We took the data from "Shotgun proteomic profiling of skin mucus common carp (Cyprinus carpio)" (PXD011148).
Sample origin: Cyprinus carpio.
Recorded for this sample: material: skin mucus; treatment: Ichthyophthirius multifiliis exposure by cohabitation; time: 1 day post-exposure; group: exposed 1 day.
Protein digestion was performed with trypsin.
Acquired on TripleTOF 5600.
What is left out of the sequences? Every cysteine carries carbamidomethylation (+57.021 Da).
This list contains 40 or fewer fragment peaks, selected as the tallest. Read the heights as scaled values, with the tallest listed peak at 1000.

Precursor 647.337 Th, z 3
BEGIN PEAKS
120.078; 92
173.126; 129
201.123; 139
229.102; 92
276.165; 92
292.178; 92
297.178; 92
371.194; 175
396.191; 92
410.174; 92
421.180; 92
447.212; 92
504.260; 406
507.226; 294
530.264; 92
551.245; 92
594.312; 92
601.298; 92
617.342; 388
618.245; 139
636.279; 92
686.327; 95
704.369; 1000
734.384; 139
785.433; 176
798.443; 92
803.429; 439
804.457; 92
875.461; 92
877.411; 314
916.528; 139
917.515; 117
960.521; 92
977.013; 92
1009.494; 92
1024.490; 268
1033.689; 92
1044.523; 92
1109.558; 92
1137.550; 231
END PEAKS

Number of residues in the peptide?
A total of 17 residues.

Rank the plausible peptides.
AGLEPFFDFIVSINNTR, 99%

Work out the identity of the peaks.
120.078	immonium F
201.123	internal SI
276.165	y2
371.194	b4
410.174	internal FFD
504.260	y4
507.226	internal PFFD
617.342	y5
704.369	y6
785.433	y7-H2O
803.429	y7
877.411	b8
916.528	y8
1024.490	b9
1137.550	b10

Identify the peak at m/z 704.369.
mz=704.369; ion=y6; description=the last 6 residues (SINNTR), charge 1+

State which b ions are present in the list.
b4, b8, b9 and b10.